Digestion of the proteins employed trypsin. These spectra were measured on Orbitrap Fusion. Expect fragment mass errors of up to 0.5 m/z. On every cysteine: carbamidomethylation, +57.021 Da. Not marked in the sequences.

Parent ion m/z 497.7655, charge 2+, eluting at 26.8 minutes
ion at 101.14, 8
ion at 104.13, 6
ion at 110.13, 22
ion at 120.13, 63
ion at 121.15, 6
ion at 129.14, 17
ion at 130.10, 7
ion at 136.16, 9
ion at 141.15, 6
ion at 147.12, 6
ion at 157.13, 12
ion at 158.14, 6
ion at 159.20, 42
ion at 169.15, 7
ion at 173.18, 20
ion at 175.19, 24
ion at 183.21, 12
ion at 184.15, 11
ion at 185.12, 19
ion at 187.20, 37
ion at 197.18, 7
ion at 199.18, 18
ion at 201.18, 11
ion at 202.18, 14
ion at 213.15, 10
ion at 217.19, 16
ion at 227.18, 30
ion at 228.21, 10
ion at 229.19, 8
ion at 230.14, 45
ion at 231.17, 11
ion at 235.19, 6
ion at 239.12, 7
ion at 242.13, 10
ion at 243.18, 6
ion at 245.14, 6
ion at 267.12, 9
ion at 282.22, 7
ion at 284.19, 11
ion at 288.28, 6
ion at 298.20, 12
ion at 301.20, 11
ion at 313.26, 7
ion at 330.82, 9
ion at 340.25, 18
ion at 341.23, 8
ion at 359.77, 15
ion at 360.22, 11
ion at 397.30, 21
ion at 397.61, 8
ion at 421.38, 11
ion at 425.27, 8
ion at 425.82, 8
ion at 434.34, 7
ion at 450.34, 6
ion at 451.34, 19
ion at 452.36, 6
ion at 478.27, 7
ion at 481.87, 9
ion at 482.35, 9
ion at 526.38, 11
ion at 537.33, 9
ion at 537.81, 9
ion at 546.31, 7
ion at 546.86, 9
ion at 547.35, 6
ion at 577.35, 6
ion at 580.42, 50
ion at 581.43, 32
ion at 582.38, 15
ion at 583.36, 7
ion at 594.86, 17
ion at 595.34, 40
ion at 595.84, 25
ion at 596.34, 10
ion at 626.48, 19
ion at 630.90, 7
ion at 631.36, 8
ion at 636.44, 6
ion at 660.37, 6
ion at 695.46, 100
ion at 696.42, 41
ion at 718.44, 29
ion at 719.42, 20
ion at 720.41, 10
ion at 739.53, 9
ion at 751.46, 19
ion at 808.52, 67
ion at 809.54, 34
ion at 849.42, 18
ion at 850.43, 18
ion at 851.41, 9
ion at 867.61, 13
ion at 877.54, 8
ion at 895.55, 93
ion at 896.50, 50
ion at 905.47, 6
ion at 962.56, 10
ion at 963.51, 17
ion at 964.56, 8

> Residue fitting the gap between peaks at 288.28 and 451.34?
The residue mass of tyrosine (Y) is 163.06, which matches the gap of 163.06.

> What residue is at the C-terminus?
That is arginine (R).

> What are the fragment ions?
| m/z | ion |
|---|---|
| 136.16 | immonium Y |
| 159.20 | a2 |
| 169.15 | b2-H2O |
| 175.19 | y1 |
| 187.20 | b2 |
| 282.22 | b3-H2O |
| 288.28 | y2 |
| 397.30 | b4-H2O |
| 434.34 | y3-NH3 |
| 451.34 | y3 |
| 452.36 | y3 iso1 |
| 526.38 | b5-H2O |
| 580.42 | y4 |
| 695.46 | y5 |
| 696.42 | y5 iso1 |
| 808.52 | y6 |
| 809.54 | y6 iso1 |
| 877.54 | y7-H2O |
| 895.55 | y7 |
| 896.50 | y7 iso1 |

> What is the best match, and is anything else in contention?
VSIDEYLR
Confidence: firm

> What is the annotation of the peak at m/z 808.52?
m/z: 808.52 | Ion: y6 | Description: the last 6 residues (IDEYLR), charge 1+